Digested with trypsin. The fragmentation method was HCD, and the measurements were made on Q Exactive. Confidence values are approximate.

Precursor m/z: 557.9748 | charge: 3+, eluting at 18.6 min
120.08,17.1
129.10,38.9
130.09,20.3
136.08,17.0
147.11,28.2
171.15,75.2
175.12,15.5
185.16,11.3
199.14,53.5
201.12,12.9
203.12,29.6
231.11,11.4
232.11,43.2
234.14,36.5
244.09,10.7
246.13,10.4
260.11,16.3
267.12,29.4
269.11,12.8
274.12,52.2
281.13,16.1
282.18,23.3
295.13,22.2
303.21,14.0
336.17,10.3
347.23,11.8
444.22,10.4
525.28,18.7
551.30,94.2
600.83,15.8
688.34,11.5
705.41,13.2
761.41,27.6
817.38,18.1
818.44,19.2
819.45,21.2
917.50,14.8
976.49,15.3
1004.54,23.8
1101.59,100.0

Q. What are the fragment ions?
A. {"175.12": "y1", "303.21": "y2", "761.41": "y6", "917.50": "y8", "1004.54": "y9", "1101.59": "y10", "551.30": "y10^2", "600.83": "y11^2", "199.14": "b2", "171.15": "a2", "201.12": "internal-VT", "232.11": "internal-C(+57.02)V-CO", "246.13": "internal-IC(+57.02)-CO", "260.11": "internal-C(+57.02)V", "274.12": "internal-IC(+57.02)"}

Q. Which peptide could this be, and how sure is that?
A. VVIC(+57.02)VPSGVTEVEKR [confident]

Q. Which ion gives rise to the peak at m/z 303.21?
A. mz=303.21; ion=y2; description=the last 2 residues (KR), charge 1+

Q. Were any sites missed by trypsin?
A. Yes, 1; the enzyme did not cut after K14.

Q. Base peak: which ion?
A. What appears at m/z 1101.59 is y10, namely the last 10 residues (PSGVTEVEKR), charge 1+.

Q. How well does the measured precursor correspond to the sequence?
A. Error 0.0 ppm vs. calculated m/z 557.9748.